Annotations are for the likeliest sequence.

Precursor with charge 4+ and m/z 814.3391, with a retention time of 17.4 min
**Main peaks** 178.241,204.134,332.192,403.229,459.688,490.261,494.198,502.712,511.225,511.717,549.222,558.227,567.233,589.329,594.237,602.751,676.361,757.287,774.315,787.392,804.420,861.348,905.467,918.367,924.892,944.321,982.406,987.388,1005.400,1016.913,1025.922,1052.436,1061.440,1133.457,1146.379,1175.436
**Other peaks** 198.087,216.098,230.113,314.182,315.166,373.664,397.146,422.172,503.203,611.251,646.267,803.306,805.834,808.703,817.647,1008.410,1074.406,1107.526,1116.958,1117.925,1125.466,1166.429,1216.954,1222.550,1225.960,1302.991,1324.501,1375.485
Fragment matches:
* 676.361 = y7
* 490.261 = y5
* 1025.922 = y20++
* 1061.440 = y21++
* 589.329 = y6
* 1052.436 = y21-H2O++
* 1175.436 = b23++
* 804.420 = y8
* 774.315 = b7
* 403.229 = y4
* 332.192 = y3
* 982.406 = y19++
* 558.227 = b11-H2O++
* 987.388 = b10-H2O
* 905.467 = y9
* 204.134 = y2
* 1005.400 = b10
* 459.688 = b9++
* 602.751 = b12++
* 494.198 = b10-H2O++
* 918.367 = b9
* 861.348 = b8
* 567.233 = b11++
* 924.892 = y18++
* 787.392 = y8-NH3
* 1133.457 = b11
* 757.287 = b7-NH3
* 503.203 = b10++
* 817.647 = b24+++
* 1324.501 = b26-H2O++
* 1222.550 = y12
* 1107.526 = y11
* 422.172 = b8-H2O++
* 1166.429 = b23-H2O++
* 1117.925 = b22++
* 198.087 = int. SQ-H2O
* 315.166 = y3-NH3
* 1216.954 = b24-H2O++
* 230.113 = int. TQ
* 314.182 = y3-H2O
* 1116.958 = y22-NH3++
* 397.146 = b4
* 216.098 = int. SQ
* 803.306 = b16-NH3++
* 646.267 = b13++
* 1225.960 = b24++
* 1074.406 = b21++
* 611.251 = b6
* 1125.466 = y22++
Putative peptide: DSGHR[Deamidated]GYSGSQASDSEGHSEDSDTQSVSAQGK (90%)
Molecular formula: C126H192N42O60
Theoretical neutral mass: 3253.3264 Da
Precursor error: +0.3 ppm
Bond coverage: 21 of 31
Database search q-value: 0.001
Source protein: Filaggrin (FLG, P20930)
Observed mass: 3253.327 Da
Residues the ladder does not order: D1-H4, R5-G6, S15-E20, G31-K32

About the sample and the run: The sample comes from Homo sapiens. Experimental condition: material: post mortem brain cortex. Digestion was done with trypsin. Instrument: Orbitrap Fusion Lumos (fragmentation by HCD).